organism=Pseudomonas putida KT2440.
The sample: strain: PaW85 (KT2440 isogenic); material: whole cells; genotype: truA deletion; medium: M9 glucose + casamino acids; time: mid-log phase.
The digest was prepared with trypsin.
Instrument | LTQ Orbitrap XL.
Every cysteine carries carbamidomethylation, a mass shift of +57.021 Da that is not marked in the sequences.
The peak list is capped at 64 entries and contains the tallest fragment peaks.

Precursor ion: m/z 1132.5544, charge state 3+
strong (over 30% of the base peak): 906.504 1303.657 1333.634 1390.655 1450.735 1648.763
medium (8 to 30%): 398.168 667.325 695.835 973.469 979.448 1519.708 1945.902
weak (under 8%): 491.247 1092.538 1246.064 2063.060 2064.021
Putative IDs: {"SRFTLSTLPANDFPTVEEGPGSLTCNLEQSK": "90%"}
Mods: only the fixed ones
Theoretical neutral mass: 3394.6351 Da
Explained intensity: 98%
Bonds covered: 10 of 30
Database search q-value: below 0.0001
Protein: Beta sliding clamp (dnaN, P0A120)
Measured neutral mass: 3394.641 Da
Order not shown by the fragments: S1-L8, P9-D12, P14-V16, P20-S22, T24-L27, E28-K31
Assignments: {"906.504": "b8+", "1450.735": "b13+", "1390.655": "y13+", "1333.634": "y12+", "1303.657": "b12+", "1648.763": "y15+", "979.448": "y8+", "667.325": "y12++", "398.168": "int(PAND)", "1945.902": "y18+", "1519.708": "y14+", "973.469": "y18++", "695.835": "y13++", "491.247": "y4+", "1092.538": "y9+"}